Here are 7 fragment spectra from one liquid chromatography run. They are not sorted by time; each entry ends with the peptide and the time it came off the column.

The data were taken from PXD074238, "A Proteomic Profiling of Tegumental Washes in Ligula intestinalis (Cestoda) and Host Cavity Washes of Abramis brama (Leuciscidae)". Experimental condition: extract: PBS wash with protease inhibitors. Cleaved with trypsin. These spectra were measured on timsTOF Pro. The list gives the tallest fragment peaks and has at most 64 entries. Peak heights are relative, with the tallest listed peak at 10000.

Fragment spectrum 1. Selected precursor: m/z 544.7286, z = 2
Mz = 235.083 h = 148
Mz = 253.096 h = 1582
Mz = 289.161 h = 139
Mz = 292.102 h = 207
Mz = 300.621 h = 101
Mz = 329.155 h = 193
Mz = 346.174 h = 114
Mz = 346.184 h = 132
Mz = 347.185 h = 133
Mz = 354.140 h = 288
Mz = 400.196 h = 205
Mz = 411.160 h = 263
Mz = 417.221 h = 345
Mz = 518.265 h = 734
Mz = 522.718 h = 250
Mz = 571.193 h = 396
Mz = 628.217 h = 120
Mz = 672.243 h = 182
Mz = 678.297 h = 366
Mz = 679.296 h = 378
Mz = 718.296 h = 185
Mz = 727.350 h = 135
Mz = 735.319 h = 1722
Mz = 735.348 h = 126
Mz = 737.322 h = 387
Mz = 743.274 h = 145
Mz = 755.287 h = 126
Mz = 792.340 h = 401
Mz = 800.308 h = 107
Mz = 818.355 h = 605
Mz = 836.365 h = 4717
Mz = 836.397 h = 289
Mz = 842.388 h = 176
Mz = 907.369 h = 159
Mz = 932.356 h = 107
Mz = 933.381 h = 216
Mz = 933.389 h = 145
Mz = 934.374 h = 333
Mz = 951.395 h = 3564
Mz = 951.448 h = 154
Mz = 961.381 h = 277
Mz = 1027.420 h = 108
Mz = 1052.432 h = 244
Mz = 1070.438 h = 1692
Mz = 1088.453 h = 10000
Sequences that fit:
- HDTGC(cam)TAGGGR, 99%
Ion assignments:
235.083	b2-H2O
253.096	b2
289.161	y3
329.155	y4-NH3
346.184	y4
354.140	b3
400.196	y5-NH3
411.160	b4
417.221	y5
518.265	y6
571.193	b5
672.243	b6
678.297	y7
718.296	y8-NH3
735.319	y8
743.274	b7
800.308	b8
818.355	y9-H2O
836.365	y9
933.381	y10-H2O
934.374	y10-NH3
951.395	y10
1088.453	parent
RT: 6.2 min

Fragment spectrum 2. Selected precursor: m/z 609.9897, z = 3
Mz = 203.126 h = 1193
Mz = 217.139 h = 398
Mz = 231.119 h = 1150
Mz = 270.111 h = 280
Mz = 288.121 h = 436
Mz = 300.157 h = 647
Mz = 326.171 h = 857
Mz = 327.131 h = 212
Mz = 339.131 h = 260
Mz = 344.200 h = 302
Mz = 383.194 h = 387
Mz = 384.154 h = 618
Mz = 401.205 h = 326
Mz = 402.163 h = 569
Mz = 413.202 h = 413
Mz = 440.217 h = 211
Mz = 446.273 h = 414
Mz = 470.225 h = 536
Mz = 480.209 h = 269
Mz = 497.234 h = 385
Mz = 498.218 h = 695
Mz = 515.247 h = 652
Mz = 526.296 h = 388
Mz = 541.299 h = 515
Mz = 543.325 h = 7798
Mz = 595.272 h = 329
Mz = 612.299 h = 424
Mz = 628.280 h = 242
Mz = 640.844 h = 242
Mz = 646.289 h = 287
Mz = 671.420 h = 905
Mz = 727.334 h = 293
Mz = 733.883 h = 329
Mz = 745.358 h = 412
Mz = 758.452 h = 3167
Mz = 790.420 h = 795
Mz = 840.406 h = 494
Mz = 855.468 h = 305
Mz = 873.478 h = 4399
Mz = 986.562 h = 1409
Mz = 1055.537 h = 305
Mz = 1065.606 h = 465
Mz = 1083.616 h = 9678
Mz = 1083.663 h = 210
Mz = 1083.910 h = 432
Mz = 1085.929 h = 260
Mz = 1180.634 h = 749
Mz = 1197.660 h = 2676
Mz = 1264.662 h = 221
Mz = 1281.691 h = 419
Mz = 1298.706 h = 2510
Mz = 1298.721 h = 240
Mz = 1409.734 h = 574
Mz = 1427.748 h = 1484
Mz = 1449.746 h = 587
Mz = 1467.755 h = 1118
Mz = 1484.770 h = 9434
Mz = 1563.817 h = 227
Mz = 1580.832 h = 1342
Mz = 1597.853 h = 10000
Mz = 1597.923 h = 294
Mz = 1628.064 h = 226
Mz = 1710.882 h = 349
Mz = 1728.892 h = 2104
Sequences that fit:
- VMLGETNPIDSKPGTIR, 99%
Ion assignments:
231.119	b2
288.121	GET internal
300.157	LGE internal
326.171	PID internal
344.200	b3
401.205	LGET internal
402.163	GETN internal
413.202	PIDS internal
440.217	NPID internal
446.273	y4
526.296	y5-NH3
541.299	PIDSK internal
543.325	y5
671.420	y6
733.883	y14-H2O++
745.358	b7
758.452	y7
790.420	y15-H2O++
855.468	y8-H2O
873.478	y8
986.562	y9
1065.606	y10-H2O
1083.616	y10
1180.634	y11-NH3
1197.660	y11
1281.691	y12-NH3
1298.706	y12
1409.734	y13-H2O
1427.748	y13
1467.755	y14-NH3
1484.770	y14
1580.832	y15-NH3
1597.853	y15
1710.882	y16-H2O
1728.892	y16
RT: 38.1 min

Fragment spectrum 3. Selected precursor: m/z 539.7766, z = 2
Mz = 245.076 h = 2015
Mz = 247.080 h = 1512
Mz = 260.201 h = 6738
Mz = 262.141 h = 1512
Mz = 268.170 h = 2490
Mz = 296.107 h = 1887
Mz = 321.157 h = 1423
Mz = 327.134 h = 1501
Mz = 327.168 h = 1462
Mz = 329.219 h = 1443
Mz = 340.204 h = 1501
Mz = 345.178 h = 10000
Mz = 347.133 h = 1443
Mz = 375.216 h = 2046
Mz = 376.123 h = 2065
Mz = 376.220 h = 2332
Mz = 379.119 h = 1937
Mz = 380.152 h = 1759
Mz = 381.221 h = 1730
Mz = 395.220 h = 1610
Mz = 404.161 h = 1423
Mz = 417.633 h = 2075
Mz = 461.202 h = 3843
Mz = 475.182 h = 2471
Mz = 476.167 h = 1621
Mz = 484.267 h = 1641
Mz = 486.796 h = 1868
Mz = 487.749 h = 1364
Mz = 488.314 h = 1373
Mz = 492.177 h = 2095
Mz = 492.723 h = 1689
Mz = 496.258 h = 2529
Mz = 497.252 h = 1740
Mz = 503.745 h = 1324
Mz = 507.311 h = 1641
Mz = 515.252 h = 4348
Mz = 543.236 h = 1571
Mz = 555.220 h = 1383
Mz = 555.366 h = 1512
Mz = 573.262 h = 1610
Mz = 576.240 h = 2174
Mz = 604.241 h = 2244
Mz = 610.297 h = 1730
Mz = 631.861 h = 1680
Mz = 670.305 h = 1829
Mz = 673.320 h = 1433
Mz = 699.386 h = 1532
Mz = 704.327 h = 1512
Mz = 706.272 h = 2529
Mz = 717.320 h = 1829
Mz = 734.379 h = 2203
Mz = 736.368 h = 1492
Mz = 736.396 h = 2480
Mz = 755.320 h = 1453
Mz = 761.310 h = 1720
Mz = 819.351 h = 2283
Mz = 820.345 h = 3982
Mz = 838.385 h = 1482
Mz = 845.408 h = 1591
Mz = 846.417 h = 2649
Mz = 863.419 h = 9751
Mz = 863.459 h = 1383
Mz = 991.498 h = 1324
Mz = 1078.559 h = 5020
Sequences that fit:
- SKEDMIDIK, 99%
Ion assignments:
260.201	y2
327.168	b3-H2O
345.178	b3
487.749	y8-NH3++
488.314	y4
496.258	y8++
704.327	b6
734.379	y6
819.351	b7
845.408	y7-H2O
863.419	y7
991.498	y8
RT: 26.4 min

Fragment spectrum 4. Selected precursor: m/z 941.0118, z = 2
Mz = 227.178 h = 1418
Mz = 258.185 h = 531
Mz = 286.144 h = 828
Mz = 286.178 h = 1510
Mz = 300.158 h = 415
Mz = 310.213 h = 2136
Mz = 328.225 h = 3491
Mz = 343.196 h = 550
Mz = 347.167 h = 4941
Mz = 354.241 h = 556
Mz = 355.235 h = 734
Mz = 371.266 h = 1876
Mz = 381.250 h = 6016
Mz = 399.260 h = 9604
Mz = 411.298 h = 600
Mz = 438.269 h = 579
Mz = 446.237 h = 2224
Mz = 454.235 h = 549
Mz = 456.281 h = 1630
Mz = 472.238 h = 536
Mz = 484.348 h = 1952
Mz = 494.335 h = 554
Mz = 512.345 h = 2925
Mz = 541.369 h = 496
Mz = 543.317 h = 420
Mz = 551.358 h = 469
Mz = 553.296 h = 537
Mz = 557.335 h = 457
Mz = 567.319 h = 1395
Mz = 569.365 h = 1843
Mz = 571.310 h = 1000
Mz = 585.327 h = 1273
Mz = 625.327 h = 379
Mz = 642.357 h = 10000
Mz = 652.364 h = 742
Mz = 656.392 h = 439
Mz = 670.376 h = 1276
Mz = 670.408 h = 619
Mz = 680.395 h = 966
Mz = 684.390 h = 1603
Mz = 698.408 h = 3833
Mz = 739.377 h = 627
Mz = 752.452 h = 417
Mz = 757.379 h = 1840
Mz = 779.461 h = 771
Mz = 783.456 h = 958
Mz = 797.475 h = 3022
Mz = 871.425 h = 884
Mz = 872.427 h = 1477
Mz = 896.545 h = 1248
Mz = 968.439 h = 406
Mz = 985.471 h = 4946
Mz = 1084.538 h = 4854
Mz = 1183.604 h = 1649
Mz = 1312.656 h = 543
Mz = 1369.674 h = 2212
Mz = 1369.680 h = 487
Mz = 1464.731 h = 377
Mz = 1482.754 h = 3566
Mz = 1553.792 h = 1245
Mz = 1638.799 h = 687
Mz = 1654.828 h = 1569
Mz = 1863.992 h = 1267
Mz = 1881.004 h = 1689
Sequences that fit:
- LITAIGEVVNNDPVVGDR, 99%
Ion assignments:
227.178	b2
286.178	ITA internal
310.213	b3-H2O
328.225	b3
343.196	TAIG internal
347.167	y3
371.266	a4
381.250	b4-H2O
399.260	b4
446.237	y4
484.348	a5
494.335	b5-H2O
512.345	b5
541.369	a6
551.358	b6-H2O
569.365	b6
625.327	y6-NH3
642.357	y6
680.395	b7-H2O
698.408	b7
739.377	y7-H2O
757.379	y7
779.461	b8-H2O
797.475	b8
871.425	y8
896.545	b9
968.439	y9-NH3
985.471	y9
1084.538	y10
1183.604	y11
1312.656	y12
1369.674	y13
1464.731	y14-H2O
1482.754	y14
1553.792	y15
1654.828	y16
1881.004	parent
RT: 53.0 min

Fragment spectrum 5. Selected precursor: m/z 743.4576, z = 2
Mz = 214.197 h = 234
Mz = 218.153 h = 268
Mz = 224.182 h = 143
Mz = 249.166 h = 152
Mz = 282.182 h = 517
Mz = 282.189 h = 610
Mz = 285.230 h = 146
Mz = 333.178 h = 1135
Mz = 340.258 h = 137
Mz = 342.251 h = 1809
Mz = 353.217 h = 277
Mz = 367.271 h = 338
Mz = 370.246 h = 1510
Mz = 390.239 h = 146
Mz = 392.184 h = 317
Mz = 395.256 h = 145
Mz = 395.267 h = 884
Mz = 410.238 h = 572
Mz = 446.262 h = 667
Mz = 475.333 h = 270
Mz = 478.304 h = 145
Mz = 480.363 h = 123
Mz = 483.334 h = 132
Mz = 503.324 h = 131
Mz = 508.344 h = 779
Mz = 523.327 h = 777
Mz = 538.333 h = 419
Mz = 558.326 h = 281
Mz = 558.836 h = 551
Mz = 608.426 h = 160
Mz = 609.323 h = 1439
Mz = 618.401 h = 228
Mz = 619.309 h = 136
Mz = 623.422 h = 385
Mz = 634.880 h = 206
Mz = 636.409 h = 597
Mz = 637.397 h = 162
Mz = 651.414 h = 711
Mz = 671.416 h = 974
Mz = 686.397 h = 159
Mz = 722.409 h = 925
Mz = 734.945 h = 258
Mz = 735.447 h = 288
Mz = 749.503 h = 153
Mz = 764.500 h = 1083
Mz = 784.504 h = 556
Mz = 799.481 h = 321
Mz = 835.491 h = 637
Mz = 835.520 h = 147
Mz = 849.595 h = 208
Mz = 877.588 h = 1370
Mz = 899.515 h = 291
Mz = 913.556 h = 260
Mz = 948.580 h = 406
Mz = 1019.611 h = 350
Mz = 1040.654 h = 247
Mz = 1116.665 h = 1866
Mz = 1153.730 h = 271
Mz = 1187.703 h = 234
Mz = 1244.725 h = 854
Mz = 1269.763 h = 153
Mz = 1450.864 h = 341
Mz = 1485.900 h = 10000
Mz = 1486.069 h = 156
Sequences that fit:
- KIGAPALLLYIDAK, 99%
Ion assignments:
218.153	y2
282.182	b3-NH3
333.178	y3
340.258	LLL internal
342.251	a4
353.217	b4-NH3
370.246	b4
390.239	LLY internal
392.184	YID internal
395.267	PALL internal
446.262	y4
503.324	LLLY internal
538.333	b6
558.836	y10++
609.323	y5
623.422	a7
634.880	b12++
651.414	b7
671.416	PALLLY internal
722.409	y6
734.945	parent-NH3++
735.447	parent-NH3++ isotope
764.500	b8
835.491	y7
849.595	a9
877.588	b9
948.580	y8
1019.611	y9
1040.654	b10
1116.665	y10
1153.730	b11
1187.703	y11
1244.725	y12
1485.900	parent
RT: 58.5 min

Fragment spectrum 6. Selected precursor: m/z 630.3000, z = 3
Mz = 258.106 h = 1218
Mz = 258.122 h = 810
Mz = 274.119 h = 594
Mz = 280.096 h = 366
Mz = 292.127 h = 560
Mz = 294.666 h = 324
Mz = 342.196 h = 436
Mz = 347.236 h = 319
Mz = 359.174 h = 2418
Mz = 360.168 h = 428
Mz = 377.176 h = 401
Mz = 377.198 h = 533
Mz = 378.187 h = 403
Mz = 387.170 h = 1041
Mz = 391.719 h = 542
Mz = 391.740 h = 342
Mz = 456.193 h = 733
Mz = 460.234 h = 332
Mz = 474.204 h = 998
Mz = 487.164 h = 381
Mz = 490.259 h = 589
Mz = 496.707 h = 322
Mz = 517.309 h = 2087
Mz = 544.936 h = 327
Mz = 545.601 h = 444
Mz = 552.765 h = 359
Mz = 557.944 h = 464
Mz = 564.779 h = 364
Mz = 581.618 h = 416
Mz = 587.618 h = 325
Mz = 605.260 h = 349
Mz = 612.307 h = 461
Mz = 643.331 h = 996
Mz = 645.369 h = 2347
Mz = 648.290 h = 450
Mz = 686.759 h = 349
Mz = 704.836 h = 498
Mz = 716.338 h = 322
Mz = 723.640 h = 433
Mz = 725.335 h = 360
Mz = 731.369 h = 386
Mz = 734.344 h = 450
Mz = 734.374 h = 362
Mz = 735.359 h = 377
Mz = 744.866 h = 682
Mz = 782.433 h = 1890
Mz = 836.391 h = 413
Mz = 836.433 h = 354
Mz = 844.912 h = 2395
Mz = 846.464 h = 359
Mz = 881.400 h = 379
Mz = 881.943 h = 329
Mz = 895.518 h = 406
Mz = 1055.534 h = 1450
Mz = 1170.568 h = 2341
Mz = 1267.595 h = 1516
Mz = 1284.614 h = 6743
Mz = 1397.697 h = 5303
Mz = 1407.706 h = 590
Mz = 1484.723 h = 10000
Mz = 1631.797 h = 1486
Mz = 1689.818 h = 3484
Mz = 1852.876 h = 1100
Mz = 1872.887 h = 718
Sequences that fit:
- EAGFSLNDC(cam)IHQSLAAR, 99%
Ion assignments:
258.106	b3
274.119	GFS-H2O internal
292.127	GFS internal
387.170	b4-H2O
391.719	y7++
517.309	y5
645.369	y6
782.433	y7
836.391	y15-NH3++
844.912	y15++
895.518	y8
1055.534	y9
1170.568	y10
1267.595	y11-NH3
1284.614	y11
1397.697	y12
1484.723	y13
1631.797	y14
RT: 44.4 min

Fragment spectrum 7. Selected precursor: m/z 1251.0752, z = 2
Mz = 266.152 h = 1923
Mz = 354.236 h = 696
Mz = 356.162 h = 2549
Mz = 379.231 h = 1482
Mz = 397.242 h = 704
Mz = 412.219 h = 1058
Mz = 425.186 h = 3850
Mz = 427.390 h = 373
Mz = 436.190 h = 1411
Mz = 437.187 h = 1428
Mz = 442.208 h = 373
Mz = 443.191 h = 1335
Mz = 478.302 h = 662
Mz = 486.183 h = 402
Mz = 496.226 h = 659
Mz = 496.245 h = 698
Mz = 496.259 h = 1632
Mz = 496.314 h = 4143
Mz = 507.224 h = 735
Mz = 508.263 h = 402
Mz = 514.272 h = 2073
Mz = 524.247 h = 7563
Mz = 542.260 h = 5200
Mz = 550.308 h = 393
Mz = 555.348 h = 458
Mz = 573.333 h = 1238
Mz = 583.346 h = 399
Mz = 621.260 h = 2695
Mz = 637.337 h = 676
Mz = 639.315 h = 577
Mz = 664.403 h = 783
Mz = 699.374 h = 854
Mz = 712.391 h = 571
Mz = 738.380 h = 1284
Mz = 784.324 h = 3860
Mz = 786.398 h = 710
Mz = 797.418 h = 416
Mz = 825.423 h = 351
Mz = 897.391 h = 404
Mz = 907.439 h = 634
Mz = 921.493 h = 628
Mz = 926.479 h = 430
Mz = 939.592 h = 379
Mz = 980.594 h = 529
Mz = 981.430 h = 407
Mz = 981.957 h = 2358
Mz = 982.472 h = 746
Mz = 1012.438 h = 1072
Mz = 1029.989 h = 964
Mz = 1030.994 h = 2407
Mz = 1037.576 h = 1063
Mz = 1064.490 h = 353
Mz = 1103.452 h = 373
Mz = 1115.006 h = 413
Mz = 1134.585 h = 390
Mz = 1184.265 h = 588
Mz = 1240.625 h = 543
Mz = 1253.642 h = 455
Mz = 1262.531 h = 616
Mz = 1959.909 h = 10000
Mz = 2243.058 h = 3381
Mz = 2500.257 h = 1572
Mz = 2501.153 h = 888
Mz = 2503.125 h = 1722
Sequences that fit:
- (pyro)-QFPSVPVSIVSDSYDIYNAC(cam)EK, 99%
Ion assignments:
356.162	b3
397.242	PVSI internal
425.186	b4-H2O
436.190	y3
443.191	b4
496.314	PVSIV internal
507.224	y4
524.247	b5-H2O
542.260	b5
583.346	PVSIVS internal
621.260	y5
639.315	b6
738.380	b7
784.324	y6
797.418	a8
825.423	b8
1012.438	y8
1029.989	y18++
1037.576	b10
1064.490	y19-H2O++
1262.531	y10
1959.909	y17
2243.058	y20
2501.153	parent
RT: 72.7 min